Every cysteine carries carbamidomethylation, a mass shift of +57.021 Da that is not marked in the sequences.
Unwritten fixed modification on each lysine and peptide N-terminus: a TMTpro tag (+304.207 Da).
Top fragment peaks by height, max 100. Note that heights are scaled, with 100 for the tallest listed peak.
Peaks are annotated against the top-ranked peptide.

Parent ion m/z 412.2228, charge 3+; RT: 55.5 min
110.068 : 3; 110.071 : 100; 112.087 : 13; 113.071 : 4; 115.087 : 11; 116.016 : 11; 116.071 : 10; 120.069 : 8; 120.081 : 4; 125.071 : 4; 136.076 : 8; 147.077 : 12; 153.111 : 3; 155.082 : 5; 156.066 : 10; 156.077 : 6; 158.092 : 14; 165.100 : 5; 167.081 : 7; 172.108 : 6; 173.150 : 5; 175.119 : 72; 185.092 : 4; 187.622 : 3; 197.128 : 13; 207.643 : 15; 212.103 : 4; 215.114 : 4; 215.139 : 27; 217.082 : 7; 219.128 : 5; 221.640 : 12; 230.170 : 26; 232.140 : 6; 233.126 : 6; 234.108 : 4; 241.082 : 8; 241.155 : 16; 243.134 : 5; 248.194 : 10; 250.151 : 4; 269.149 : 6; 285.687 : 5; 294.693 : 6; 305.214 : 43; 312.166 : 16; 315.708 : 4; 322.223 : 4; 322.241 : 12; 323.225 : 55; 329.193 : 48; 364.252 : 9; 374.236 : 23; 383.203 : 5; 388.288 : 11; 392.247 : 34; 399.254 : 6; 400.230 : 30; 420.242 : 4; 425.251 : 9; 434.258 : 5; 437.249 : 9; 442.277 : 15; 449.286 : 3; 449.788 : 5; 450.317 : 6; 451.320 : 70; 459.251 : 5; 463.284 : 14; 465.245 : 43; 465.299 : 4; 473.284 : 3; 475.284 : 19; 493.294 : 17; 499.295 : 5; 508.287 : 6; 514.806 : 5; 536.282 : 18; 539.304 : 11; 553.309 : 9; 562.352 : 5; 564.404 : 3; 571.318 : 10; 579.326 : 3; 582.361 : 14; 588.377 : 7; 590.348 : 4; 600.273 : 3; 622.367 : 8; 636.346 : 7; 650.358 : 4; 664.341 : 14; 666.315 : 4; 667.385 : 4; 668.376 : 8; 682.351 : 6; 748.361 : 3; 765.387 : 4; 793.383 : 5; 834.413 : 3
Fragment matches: 175.119 [y1], 232.140 [y2], 329.193 [y3], 165.100 [y3++], 442.277 [y4], 221.640 [y4++], 571.318 [y5], 465.245 [b1], 536.282 [b2], 664.341 [b3], 793.383 [b4], 158.092 [y1-NH3], 215.114 [y2-NH3], 312.166 [y3-NH3], 425.251 [y4-NH3], 553.309 [y5-H2O], 682.351 [y6-NH3], 437.249 [a1], 508.287 [a2], 636.346 [a3], 765.387 [a4], 112.087 [imm R-NH3], 305.214 [cleaved tag]
Interpretation: CAQELPGR
How sure: 99%
Modified residues: only the fixed ones
Elemental formula: C45[13C]7H88N14[15N]2O16S
Calculated monoisotopic mass: 1233.6460 Da
Mass error: +0.4 ppm
Matched intensity: 32%
Backbone bonds with an ion: 7 of 7
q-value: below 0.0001
Protein's organism: Homo sapiens
Observed mass: 1233.647 Da
Residues the ladder does not order: none

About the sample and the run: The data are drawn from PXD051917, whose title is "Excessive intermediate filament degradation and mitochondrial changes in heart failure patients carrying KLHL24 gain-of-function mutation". Sample species: Homo sapiens. Peptides were generated by digestion with trypsin. Run on Orbitrap Exploris 480, fragmented with HCD.